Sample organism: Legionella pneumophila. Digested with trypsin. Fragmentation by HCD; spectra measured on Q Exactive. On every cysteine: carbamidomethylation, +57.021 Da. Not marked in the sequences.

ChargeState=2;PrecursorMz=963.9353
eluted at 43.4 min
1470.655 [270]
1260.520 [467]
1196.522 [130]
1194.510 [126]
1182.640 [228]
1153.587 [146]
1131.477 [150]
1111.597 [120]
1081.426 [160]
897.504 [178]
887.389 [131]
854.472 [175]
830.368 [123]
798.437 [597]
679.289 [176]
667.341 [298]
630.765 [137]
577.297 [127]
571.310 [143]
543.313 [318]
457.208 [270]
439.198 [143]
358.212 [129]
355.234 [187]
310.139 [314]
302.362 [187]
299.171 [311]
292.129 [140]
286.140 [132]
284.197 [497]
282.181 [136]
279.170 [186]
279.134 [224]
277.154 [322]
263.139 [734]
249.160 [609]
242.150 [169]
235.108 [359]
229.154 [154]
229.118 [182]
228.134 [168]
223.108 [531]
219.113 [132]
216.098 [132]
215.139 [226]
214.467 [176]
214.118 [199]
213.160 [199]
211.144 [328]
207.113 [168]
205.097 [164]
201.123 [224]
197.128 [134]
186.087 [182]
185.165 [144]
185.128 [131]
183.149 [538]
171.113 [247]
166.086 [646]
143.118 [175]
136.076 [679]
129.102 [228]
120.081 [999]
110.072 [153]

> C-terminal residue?
Phenylalanine, written F.

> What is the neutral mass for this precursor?
1925.856 Da. Working: subtract the proton mass 1.00728 from the m/z, then multiply by 2.

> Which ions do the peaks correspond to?
* 110.072 = H immonium
* 120.081 = F immonium
* 136.076 = Y immonium
* 166.086 = y1
* 205.097 = y2-H2O
* 223.108 = y2
* 249.160 = a2
* 277.154 = b2
* 292.129 = y3-H2O
* 310.139 = y3
* 358.212 = PIF internal
* 439.198 = y4-H2O
* 457.208 = y4
* 630.765 = b11(2+)
* 667.341 = y6
* 679.289 = b12(2+)
* 830.368 = b7
* 887.389 = b8
* 1131.477 = b10
* 1196.522 = b11-CH4SO
* 1260.520 = b11
* 1470.655 = b13

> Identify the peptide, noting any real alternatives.
YLSDVDHGPM[Oxidation]EPIFSGF 0.99

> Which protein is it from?
Nitric oxide reductase (JBK99_06245, A0AAN5Q3D0), residues 284 to 300; it is shared, with other genes numbering 3.

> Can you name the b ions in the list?
b2, b7, b8, b10, b11, b12 and b13.

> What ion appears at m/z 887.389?
m/z 887.389 is identified as b8, representing the first 8 residues (YLSDVDHG), charge 1+.

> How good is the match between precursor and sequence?
The deviation from the calculated m/z of 963.9326 is +2.8 ppm.